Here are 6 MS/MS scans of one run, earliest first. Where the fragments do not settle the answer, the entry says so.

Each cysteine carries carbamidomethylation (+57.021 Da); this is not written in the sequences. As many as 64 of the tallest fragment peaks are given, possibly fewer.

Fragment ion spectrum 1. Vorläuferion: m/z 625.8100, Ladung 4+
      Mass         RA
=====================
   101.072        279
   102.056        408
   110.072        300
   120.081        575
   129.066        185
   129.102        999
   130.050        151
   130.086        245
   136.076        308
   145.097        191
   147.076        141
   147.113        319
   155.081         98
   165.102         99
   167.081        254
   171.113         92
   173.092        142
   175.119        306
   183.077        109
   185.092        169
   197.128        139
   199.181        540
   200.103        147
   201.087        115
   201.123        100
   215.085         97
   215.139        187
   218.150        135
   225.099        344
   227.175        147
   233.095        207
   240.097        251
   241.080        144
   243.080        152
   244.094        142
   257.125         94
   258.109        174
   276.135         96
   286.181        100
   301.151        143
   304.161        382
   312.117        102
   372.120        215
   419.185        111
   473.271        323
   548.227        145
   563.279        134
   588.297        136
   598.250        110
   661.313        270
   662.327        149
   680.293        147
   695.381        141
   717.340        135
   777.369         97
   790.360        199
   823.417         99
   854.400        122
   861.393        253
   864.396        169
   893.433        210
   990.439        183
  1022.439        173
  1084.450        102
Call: KKDQVTAQEIFQDNHEDGPTAK selected as M+1
Certainty: 80%
Other contenders: KKDQVTAQEIFQDN(deam)HEDGPTAK 10%
Fragment ions, taking the likeliest candidate:
101.07 → imm(Q)
102.06 → imm(E)
110.07 → imm(H)
120.08 → imm(F)
129.10 → b2++
130.09 → y1-NH3+
147.11 → y1+
201.12 → y2-NH3+
218.15 → y2+
301.15 → int. TAQ
419.19 → y8-NH3++
473.27 → y5+
588.30 → y6+
717.34 → y7+
823.42 → b14++
854.40 → y8+

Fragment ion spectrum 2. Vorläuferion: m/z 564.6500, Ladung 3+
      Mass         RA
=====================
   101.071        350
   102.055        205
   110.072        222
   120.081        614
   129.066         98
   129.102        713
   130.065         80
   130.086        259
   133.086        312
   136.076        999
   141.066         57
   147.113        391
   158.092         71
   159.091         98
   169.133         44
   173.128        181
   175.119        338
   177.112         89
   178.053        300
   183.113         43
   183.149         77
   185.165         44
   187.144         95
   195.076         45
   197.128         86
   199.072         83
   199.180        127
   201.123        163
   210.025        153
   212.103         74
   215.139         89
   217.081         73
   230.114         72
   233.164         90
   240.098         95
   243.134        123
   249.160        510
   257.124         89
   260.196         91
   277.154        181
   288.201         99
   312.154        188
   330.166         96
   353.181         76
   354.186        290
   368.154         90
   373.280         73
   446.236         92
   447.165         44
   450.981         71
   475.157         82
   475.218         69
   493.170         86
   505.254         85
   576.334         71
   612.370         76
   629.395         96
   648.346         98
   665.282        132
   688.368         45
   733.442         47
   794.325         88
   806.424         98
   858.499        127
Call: YLESLVQTQQQLIK selected as M+1
Certainty: 90%
Other contenders: none in contention
Share of listed intensity explained: 45%
Bonds covered: 6 of 13
Order not fixed by the main ion series: Y1-L2, E3-Q7, T8-Q9
Fragment ions:
101.07 → imm(Q)
102.06 → imm(E)
129.10 → y1-H2O+
130.09 → y1-NH3+
136.08 → imm(Y)
147.11 → y1+
187.14 → y3++
249.16 → a2+
260.20 → y2+
277.15 → b2+
312.15 → int. LES-H2O
330.17 → int. LES
373.28 → y3+
475.22 → b4-H2O+
612.37 → y5-NH3+
629.40 → y5+
858.50 → y7+

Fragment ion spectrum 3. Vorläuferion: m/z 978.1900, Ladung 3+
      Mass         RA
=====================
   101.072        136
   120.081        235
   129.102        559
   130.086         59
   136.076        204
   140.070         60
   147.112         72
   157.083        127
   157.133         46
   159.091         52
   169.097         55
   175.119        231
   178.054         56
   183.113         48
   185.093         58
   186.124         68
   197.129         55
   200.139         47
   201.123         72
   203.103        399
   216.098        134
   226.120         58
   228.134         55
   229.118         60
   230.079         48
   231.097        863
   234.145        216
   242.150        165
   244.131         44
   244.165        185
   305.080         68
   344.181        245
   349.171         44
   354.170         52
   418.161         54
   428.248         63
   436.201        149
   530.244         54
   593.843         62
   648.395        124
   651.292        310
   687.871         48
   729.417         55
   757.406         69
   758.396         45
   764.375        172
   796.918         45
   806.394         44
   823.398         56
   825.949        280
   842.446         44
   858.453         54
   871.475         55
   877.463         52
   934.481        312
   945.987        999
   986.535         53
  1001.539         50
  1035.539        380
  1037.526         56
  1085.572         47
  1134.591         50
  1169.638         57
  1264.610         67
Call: TELADKVTKLQVELDNVTGLLSQSDSK selected as M+1
Certainty: 85%
Other contenders: none in contention
Share of listed intensity explained: 51%
Bonds covered: 14 of 26
Order not fixed by the main ion series: T1-E2, A4-D5, K6-V7, K9-N16, V17-T18, S22-Q23
Fragment ions:
101.07 → imm(Q)
129.10 → y1-H2O+
130.09 → y1-NH3+
147.11 → y1+
183.11 → int. VT-H2O
200.14 → int. QV-CO
201.12 → int. VT
203.10 → a2+
216.10 → int. SQ
228.13 → int. QV
229.12 → int. VE
230.08 → int. DN
231.10 → b2+
234.15 → y2+
242.15 → int. LQ
344.18 → b3+
349.17 → y3+
428.25 → int. LADK
436.20 → y4+
530.24 → b5+
651.29 → y6+
757.41 → b7+
764.38 → y7+
858.45 → b8+
877.46 → y8+
934.48 → y9+
1134.59 → y11+

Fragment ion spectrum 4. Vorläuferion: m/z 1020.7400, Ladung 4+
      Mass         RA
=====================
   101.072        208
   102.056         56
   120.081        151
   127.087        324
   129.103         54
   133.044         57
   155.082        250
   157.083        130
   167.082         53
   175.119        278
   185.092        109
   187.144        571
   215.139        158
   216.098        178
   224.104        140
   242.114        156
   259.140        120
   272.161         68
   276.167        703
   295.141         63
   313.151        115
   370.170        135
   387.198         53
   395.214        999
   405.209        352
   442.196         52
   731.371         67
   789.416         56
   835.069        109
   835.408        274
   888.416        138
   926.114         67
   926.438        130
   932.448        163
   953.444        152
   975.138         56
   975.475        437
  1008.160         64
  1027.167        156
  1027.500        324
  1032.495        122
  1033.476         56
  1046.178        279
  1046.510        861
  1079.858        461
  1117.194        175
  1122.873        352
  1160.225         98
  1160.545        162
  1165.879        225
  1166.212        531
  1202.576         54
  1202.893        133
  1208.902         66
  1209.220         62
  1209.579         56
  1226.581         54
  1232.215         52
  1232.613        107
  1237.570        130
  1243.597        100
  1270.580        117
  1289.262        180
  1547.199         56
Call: TLGPSQEETGGVFLCPWRAEGGQCPSLLFDLRDETR selected as M+1
Certainty: 85%
Other contenders: none in contention
Share of listed intensity explained: 83%
Bonds covered: 18 of 35
Order not fixed by the main ion series: T1-L2, P4-Q6, P16-R18, A19-E20, G21-D30, L31-D33
Fragment ions:
101.07 → imm(Q)
102.06 → imm(E)
120.08 → imm(F)
127.09 → int. GP-CO
133.04 → imm(C(cam))
155.08 → int. GP
167.08 → int. PS-H2O
175.12 → y1+
185.09 → int. PS
187.14 → a2+
215.14 → b2+
216.10 → int. SQ
224.10 → int. GPS-H2O
242.11 → int. GPS
259.14 → y2-NH3+
272.16 → b3+
276.17 → y2+
295.14 → int. PSQ-H2O
313.15 → int. PSQ
370.17 → int. GPSQ
387.20 → y3-H2O+
395.21 → y6++
405.21 → y3+
442.20 → int. PSQE
789.42 → y6+
835.07 → y21+++
835.41 → y21+++ 13C
888.42 → y22+++
926.11 → y23+++
932.45 → y16++
975.14 → y24+++
975.48 → y24+++ 13C
1008.16 → y25+++
1027.17 → y26+++
1027.50 → y26+++ 13C
1032.50 → y18++
1046.18 → y27+++
1046.51 → y27+++ 13C
1079.86 → y28+++
1122.87 → y29+++
1165.88 → y30+++
1166.21 → y30+++ 13C
1243.60 → y21-NH3++

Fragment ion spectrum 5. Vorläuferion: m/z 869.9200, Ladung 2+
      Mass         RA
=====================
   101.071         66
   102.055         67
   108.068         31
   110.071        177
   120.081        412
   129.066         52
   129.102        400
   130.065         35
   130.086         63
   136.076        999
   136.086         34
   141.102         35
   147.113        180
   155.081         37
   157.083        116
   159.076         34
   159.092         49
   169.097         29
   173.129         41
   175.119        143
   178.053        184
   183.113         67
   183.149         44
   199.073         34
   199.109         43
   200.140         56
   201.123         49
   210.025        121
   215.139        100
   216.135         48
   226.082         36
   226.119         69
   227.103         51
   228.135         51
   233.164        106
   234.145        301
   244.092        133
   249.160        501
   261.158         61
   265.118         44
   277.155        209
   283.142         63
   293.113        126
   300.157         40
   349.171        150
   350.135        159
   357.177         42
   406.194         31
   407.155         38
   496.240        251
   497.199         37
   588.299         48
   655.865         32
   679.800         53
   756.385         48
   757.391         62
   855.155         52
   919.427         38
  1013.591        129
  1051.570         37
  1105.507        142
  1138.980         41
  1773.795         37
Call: LYENLGEYFIFDSK selected as M+1
Certainty: 65%
Other contenders: LYEN(deam)LGEYFIFDSK 25%
Either deamidation, or the instrument picked a heavier isotope.
Fragment ions, taking the likeliest candidate:
102.06 → imm(E)
120.08 → imm(F)
129.10 → y1-H2O+
130.09 → y1-NH3+
136.08 → imm(Y)
147.11 → y1+
200.14 → int. NL-CO
216.14 → y2-H2O+
226.08 → int. EN-H2O
228.14 → int. NL
233.16 → int. FI-CO
234.15 → y2+
244.09 → int. EN
249.16 → a2+
261.16 → int. FI
265.12 → int. YE-CO
277.16 → b2+
293.11 → int. YE
300.16 → int. LGE
349.17 → y3+
350.14 → int. GEY
357.18 → int. ENL
406.19 → b3+
407.16 → int. YEN
496.24 → y4+
497.20 → int. GEYF
756.39 → y6+
757.39 → y6+ 13C
1105.51 → y9+

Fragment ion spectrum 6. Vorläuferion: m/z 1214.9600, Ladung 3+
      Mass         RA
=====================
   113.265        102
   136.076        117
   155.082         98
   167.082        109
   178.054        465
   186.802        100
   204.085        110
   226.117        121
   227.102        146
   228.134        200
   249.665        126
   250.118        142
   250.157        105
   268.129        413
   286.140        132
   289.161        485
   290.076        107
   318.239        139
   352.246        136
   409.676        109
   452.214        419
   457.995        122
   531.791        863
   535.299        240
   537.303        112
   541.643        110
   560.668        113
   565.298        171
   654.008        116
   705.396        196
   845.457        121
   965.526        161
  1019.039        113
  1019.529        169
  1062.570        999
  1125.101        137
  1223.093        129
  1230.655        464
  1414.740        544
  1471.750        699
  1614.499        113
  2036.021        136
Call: NLNYDTFGLAVPSTLPAGPEIGPSPAPPYGLFVGGR selected as M+1
Certainty: 85%
Other contenders: NLN(deam)YDTFGLAVPSTLPAGPEIGPSPAPPYGLFVGGR 5%
Either deamidation, or the instrument picked a heavier isotope.
Share of listed intensity explained: 68%
Bonds covered: 10 of 35
Order not fixed by the main ion series: N1-L2, N3-L15, P16-I21, P23-S24, P25-A26, P28-Y29, G30-L31, F32-V33, G34-R36
Fragment ions, taking the likeliest candidate:
136.08 → imm(Y)
155.08 → int. GP
226.12 → int. PAG
227.10 → int. PE
228.13 → b2+
268.13 → int. PST-H2O
286.14 → int. PST
289.16 → y3+
452.21 → int. PAGPE
531.79 → y10++
535.30 → y5+
565.30 → int. PAGPEI
705.40 → y7+
965.53 → y9+
1062.57 → y10+
1230.66 → y12+
1414.74 → y14+
1471.75 → y15+
2036.02 → y21+

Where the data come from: This sample is of Homo sapiens origin. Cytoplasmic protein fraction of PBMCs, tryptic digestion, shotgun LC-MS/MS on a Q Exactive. Sample conditions: material: peripheral blood mononuclear cells; treatment: inflammatory stimulation; extract: cytoplasmic protein fraction; method: Q Exactive, shotgun LC-MS/MS. Proteolysis was carried out with trypsin. Fragmentation technique: HCD.